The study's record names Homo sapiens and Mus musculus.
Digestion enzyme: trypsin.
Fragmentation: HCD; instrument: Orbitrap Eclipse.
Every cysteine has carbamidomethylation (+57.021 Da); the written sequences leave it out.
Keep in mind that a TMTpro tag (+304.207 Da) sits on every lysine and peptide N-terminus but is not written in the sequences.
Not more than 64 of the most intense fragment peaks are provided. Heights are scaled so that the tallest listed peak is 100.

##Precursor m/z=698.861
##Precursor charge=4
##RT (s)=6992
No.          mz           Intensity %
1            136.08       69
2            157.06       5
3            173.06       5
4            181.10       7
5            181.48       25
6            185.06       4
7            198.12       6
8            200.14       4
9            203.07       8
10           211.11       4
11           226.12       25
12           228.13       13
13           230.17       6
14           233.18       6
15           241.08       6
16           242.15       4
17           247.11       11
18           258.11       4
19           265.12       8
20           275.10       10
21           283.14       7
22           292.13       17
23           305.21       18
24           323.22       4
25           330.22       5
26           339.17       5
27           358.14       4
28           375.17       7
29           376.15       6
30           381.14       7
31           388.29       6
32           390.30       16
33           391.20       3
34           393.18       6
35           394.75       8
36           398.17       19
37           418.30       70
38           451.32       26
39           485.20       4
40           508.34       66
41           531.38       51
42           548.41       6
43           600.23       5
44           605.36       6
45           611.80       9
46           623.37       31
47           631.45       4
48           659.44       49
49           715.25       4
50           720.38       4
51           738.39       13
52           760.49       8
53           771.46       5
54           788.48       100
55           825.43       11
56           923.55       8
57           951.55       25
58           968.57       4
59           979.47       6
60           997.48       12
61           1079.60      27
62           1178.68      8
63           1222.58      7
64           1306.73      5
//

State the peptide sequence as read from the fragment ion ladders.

Precursor neutral mass is 2791.415 Da (m/z 698.861, charge state 4+).

Reading the y ions from the C-terminus, with water plus a proton (19.018) as the start:
y1 451.32: +432.30 = K(+304.21)
y2 508.34: +57.02 = G
y3 623.37: +115.03 = D
y4 738.39: +115.02 = D
y5 825.43: +87.04 = S
y7 997.48: +172.05 = a gap, perhaps D + G
y9 1222.58: +225.10 = a gap, perhaps P + Q
From the end of the y ladder to the whole peptide (MH+): 1569.84 = an unread stretch

Reading from the N-terminal end, the b series starts at a proton (1.007):
b1 418.30: +417.29 = L/I with the terminal +304.21
b2 531.38: +113.08 = L/I
b3 659.44: +128.06 = Q
b4 788.48: +129.04 = E
b5 951.55: +163.07 = Y
b6 1079.60: +128.05 = Q
b7 1178.68: +99.08 = V
b8 1306.73: +128.05 = Q

From b 1306.73, y 1222.58 and the neutral mass: 264.12 = a gap, perhaps T + Y

These singly charged ions give only part of the sequence: LLQEYQVQ(264.12 Da)(225.10 Da)(172.05 Da)SDDGK. Each L may be isoleucine.

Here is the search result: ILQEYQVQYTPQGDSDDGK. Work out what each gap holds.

Gap 264.12 -> YT (264.111)
Gap 225.10 -> PQ (225.111)
Gap 172.05 -> GD (172.048)
Total: 2791.416 Da calculated, 2791.415 Da from the precursor.

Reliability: 99%
Assignments: 451.32 is y1, 508.34 is y2, 623.37 is y3, 738.39 is y4, 825.43 is y5, 997.48 is y7, 1222.58 is y9, 611.80 is y9²⁺, 418.30 is b1, 531.38 is b2, 659.44 is b3, 788.48 is b4, 951.55 is b5, 1079.60 is b6, 1178.68 is b7, 1306.73 is b8, 605.36 is y3-H2O, 720.38 is y4-H2O, 979.47 is y7-H2O, 771.46 is b4-NH3, 390.30 is a1, 631.45 is a3, 760.49 is a4, 923.55 is a5, 173.06 is int GD, 185.06 is int DS-H2O, 198.12 is int PQ-CO, 200.14 is int QV-CO, 203.07 is int DS, 226.12 is int PQ, 228.13 is int QV, 242.15 is int LQ, 247.11 is int YT-H2O, 258.11 is int QE, 265.12 is int YT, 283.14 is int PQG, 292.13 is int YQ, 375.17 is int QYT-H2O, 391.20 is int YQV, 393.18 is int QYT, 398.17 is int PQGD, 485.20 is int PQGDS, 600.23 is int PQGDSD, 136.08 is imm(Y), 305.21 is whole tag